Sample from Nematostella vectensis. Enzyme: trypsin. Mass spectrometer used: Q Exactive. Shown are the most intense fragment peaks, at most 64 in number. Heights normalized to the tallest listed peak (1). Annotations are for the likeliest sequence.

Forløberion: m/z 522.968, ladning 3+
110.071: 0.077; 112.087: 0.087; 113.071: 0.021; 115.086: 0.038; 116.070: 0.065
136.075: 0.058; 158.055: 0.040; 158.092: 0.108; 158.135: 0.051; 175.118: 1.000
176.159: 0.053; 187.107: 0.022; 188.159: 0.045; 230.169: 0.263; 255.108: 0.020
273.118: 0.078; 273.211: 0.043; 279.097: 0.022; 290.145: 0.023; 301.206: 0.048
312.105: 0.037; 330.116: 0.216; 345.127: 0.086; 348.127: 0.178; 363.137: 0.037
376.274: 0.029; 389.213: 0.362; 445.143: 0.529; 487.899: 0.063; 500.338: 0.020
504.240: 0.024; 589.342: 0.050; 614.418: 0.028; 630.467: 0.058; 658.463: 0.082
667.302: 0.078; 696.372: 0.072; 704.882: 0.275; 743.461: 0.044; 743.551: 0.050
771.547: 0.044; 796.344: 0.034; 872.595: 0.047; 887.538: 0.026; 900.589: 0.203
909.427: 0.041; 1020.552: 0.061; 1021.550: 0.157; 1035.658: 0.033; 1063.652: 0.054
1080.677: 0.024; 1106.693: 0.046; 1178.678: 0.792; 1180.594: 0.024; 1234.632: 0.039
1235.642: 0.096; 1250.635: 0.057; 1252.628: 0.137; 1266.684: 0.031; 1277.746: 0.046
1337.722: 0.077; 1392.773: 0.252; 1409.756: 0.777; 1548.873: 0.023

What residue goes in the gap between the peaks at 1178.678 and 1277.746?
Subtraction gives 99.068, which matches the residue mass of valine (V) (99.068).

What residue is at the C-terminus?
Arginine (R)

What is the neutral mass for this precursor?
1565.882 Da; that is (m/z − 1.00728) times 3.

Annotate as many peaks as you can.
  175.118 y(1) +R
  290.145 y(2) +D
  389.213 y(3) +V
  504.240 y(4) +D
  667.302 y(5) +Y
  796.344 y(6) +E
  909.427 y(7) +L
  1266.684 y(8) +K(tmt)
  301.206 b(1) +(tmt)-A
  658.463 b(2) +K(tmt)
  771.547 b(3) +L
  900.589 b(4) +E
  1063.652 b(5) +Y
  1178.678 b(6) +D
  1277.746 b(7) +V
  1392.773 b(8) +D
  158.092 y(1)-NH3
  273.118 y(2)-NH3
  273.211 a(1)
  630.467 a(2)
  743.551 a(3)
  872.595 a(4)
  1035.658 a(5)
  279.097 internal-YD
  112.087 R-NH3 immonium
  136.075 Y immonium
  230.169 whole tag

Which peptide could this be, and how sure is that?
1) (tmt)-AK(tmt)LEYDVDR (almost certain, 99%)

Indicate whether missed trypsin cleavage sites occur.
1, on the C-terminal side of K2.

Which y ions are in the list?
y1, y2, y3, y4, y5, y6, y7 and y8.